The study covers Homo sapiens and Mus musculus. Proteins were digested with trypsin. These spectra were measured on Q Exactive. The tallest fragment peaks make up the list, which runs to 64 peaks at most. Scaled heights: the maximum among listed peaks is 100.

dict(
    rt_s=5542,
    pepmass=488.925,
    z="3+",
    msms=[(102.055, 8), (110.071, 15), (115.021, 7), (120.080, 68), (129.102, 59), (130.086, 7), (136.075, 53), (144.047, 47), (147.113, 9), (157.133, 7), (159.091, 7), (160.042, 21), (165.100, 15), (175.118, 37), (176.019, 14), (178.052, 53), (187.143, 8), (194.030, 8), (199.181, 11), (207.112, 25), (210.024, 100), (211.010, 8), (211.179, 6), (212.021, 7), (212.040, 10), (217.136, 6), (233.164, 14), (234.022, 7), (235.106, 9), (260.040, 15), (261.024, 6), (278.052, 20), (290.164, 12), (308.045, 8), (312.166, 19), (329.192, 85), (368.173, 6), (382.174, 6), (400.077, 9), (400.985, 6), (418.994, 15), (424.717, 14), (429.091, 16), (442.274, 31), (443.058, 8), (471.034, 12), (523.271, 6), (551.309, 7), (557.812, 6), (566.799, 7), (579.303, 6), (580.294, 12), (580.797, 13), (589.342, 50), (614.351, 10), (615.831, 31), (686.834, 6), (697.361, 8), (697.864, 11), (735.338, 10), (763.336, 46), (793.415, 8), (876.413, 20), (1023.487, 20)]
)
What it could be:
1. AYERNELFLPGR (0.99)
Modifications: none
Backbone bonds with an ion: 8 of 11
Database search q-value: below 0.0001
Source protein: Protein Red (IK, Q13123)
Organism: Homo sapiens
Neutral mass: 1463.753 Da
Assignments: 102.055 [E immonium], 120.080 [F immonium], 136.075 [Y immonium], 165.100 [y3++], 175.118 [y1], 207.112 [a2], 235.106 [b2], 312.166 [y3-NH3], 329.192 [y3], 382.174 [b6++], 442.274 [y4], 551.309 [y9++], 589.342 [y5], 615.831 [y10++], 697.361 [y11++], 697.864 [y11++ isotope], 735.338 [a6], 763.336 [b6], 876.413 [b7], 1023.487 [b8]